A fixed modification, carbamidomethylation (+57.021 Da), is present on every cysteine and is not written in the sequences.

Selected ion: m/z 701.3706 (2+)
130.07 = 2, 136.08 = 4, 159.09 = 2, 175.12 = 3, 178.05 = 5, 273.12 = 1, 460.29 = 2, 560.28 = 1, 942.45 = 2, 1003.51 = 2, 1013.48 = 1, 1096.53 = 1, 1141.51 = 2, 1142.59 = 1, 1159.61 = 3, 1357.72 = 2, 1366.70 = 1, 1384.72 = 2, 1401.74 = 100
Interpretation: LERGEDLEATIR
Posterior probability: 90%
PTMs: none
Precursor mass error: +0.5 ppm
Explained intensity: 83%
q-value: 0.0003
Residues whose order the peaks leave open: L1-E2, G4-E8, A9-I11
Interpreted peaks: 175.12: y1; 460.29: y4; 1003.51: y9; 1159.61: y10; 942.45: b8; 1142.59: y10-NH3; 1096.53: b10-H2O; 1401.74: precursor

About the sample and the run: The biological source of the sample is Enterobacter cloacae. The sample: strain: ATCC 23355; material: cell lysate; extract: streptavidin enrichment of click-labelled proteins. The digesting enzyme was trypsin. Recorded on Q Exactive Plus. Fragments with a clear isotope pattern were recalculated as singly charged ions.